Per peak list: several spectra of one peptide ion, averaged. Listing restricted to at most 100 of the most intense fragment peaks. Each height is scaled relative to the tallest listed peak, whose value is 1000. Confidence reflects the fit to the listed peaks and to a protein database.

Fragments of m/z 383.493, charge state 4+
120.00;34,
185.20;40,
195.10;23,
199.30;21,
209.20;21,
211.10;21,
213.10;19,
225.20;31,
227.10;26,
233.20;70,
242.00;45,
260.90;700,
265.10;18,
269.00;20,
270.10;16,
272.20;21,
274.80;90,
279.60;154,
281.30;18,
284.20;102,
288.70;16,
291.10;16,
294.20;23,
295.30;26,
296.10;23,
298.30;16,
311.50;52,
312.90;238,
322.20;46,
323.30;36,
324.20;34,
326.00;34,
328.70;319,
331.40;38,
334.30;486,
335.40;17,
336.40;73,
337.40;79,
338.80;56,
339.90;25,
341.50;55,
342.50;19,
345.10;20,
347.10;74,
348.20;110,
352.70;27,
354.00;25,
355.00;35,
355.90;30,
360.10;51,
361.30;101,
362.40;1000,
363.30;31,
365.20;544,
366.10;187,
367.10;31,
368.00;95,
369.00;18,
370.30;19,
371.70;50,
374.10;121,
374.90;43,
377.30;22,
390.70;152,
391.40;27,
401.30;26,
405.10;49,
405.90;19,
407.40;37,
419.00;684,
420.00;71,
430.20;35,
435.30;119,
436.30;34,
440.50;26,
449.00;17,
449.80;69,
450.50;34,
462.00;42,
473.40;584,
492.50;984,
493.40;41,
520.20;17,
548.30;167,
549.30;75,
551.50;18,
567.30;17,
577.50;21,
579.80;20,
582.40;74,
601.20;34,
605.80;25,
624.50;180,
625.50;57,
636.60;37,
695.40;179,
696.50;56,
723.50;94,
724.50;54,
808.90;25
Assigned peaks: 185.20 is b2; 274.80 is b5²⁺; 279.60 is y8³⁺; 284.20 is y5²⁺; 294.20 is a3; 312.90 is y6²⁺; 322.20 is b3; 328.70 is y9³⁺; 348.20 is b6²⁺; 362.40 is y7²⁺; 368.00 is b10³⁺; 419.00 is y8²⁺; 435.30 is b4; 436.30 is b4+i; 473.40 is y13³⁺; 492.50 is y9²⁺; 548.30 is b5; 549.30 is b5+i; 624.50 is y6; 625.50 is y6+i; 695.40 is b6; 696.50 is b6+i; 723.50 is y7; 724.50 is y7+i
Peptide matches:
- LAHLIFLVGHVAIK - near certain, 99%
Mods: none; Molecular formula: C75H123N19O15; Explained intensity: 55%; Protein match: Condensin complex subunit 1 (cnd1, O94679); Position in protein: 834-847

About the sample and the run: The sample was sourced from Schizosaccharomyces pombe. Precursor fragmentation: CID. Fragment tolerance: 0.5 m/z.